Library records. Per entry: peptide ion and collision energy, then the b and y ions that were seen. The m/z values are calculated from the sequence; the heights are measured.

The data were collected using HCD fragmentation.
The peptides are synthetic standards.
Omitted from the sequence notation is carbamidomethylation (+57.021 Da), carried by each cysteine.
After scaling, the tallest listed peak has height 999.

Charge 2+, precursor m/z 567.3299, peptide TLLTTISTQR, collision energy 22
175.12 53 y1
215.14 999 b2
303.18 25 y2
328.22 338 b3
353.20 20 y6++
403.72 18 y7++
404.23 178 y3
429.27 176 b4
460.26 275 y8++
491.26 423 y4
516.81 20 y9++
530.32 82 b5
604.34 306 y5
643.40 37 b6
705.39 445 y6
806.44 852 y7
919.52 803 y8

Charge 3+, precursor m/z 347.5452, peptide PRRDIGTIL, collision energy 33
132.10 912 y1
205.63 51 b3++
245.19 11 y2
254.16 55 b2
263.15 999 b4++
319.69 80 b5++
348.20 505 b6++
398.72 758 b7++
410.26 39 b3
455.27 52 b8++
525.29 33 b4
638.37 9 b5
695.39 24 b6
796.44 33 b7

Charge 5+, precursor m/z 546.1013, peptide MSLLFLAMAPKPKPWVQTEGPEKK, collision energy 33
147.11 275 y1
219.08 434 b2
251.16 111 y4++
275.21 316 y2
279.67 156 y5++
332.16 220 b3
445.25 61 b4
501.30 85 y4
558.32 420 y5
571.32 80 b15+++
583.66 305 y15+++
592.32 68 b5
602.34 55 b11++
607.34 185 y16+++
649.84 357 y11++
651.02 185 y17+++
674.70 999 y18+++
687.37 141 y6
712.39 974 y19+++
761.42 900 y20+++
762.41 858 y13++
763.44 191 b14++
788.41 272 y7
799.11 502 y21+++
826.46 103 y14++
874.99 688 y15++
910.51 447 y16++
916.47 232 y8
976.03 212 y17++
1011.55 444 y18++
1015.54 102 y9
1068.09 127 y19++
1298.67 153 y11
1523.82 68 y13

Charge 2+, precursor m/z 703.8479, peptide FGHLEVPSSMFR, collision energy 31
175.12 80 y1
205.10 5 b2
322.19 14 y2
342.16 822 b3
362.68 5 y6++
455.24 171 b4
540.26 16 y4
584.28 274 b5
601.80 338 y10++
627.29 36 y5
630.31 63 y11++
683.35 175 b6
724.34 999 y6
823.41 414 y7
952.46 804 y8
954.47 5 b9
1065.54 570 y9
1085.51 4 b10
1202.60 12 y10
1259.62 8 y11

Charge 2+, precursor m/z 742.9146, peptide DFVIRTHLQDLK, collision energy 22
147.11 201 y1
260.20 930 y2
263.10 112 b2
375.22 163 y3
613.32 986 b10++
616.37 153 y5
669.86 851 b11++
685.40 974 y11++
869.46 161 b7
982.55 108 b8
1110.61 134 b9
1225.63 999 b10

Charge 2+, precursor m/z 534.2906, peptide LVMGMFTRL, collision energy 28
132.10 48 y1
213.16 328 b2
389.25 37 y3
428.21 60 y7++
536.32 115 y4
667.36 72 y5
724.38 398 y6
855.42 999 y7
954.49 73 y8

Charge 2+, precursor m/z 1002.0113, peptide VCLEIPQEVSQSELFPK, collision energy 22
244.17 78 y2
260.11 57 b2
373.19 58 b3
391.23 42 y3
502.23 249 b4
615.32 346 b5
694.86 58 y12++
720.39 26 y6
751.40 39 y13++
872.46 22 y15++
935.48 70 y8
952.48 16 y16++
969.47 26 b8
1034.55 28 y9
1068.54 41 b9
1163.59 19 y10
1370.66 18 b12
1388.71 999 y12
1501.79 74 y13
1612.79 24 b14
1630.83 51 y14
1759.86 48 b15

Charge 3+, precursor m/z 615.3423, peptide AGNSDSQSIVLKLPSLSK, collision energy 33
129.07 299 b2
147.11 145 y1
234.14 278 y2
243.11 201 b3
330.14 82 b4
347.23 58 y3
386.75 44 y7++
443.29 47 y8++
492.83 101 y9++
531.31 999 y5
549.37 65 y10++
592.88 288 y11++
644.40 500 y6
656.91 175 y12++
700.43 616 y13++
757.94 588 y14++
772.49 519 y7
801.46 753 y15++
858.48 172 y16++
885.58 486 y8
886.99 297 y17++
984.65 662 y9
1097.73 175 y10
1184.76 251 y11